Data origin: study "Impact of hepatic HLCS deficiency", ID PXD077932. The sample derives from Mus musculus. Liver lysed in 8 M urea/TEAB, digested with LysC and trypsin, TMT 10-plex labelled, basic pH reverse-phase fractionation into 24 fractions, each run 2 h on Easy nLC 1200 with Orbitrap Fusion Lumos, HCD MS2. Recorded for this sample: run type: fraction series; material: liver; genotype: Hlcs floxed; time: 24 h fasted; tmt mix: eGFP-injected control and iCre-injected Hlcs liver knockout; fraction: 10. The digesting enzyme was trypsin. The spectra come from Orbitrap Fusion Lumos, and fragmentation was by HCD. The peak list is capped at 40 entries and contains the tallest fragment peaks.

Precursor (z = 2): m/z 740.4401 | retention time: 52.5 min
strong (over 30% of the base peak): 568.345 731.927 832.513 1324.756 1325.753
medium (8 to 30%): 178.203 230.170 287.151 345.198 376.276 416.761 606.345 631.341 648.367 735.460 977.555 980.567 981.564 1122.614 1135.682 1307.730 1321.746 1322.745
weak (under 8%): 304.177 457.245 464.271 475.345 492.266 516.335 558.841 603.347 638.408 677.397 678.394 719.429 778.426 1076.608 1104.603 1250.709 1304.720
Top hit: (+229.16)-DFRPPYVK(+229.16)
Estimated confidence: almost certain, 99%
Alternative assignments: none
Mods: a TMT 6/10/11-plex tag on the N-terminus and a TMT 6/10/11-plex tag on K8; Calculated monoisotopic mass: 1478.8651 Da; Explained intensity: 58%; Cleavages seen: 7 of 7; Protein match: Pyrethroid hydrolase Ces2e (Ces2e, Q8BK48); Location: 447-454; Protein's organism: Mus musculus; Observed mass: 1478.866 Da
Annotation: 376.276 [y1], 475.345 [y2], 638.408 [y3], 735.460 [y4], 832.513 [y5], 416.761 [y5²⁺], 1135.682 [y7], 568.345 [y7²⁺], 345.198 [b1], 492.266 [b2], 648.367 [b3], 1104.603 [b7], 631.341 [b3-NH3], 464.271 [a2], 1076.608 [a7], 731.927 [prec-NH3²⁺], 304.177 [internal FR], 457.245 [internal PPYV], 230.170 [cleaved tag]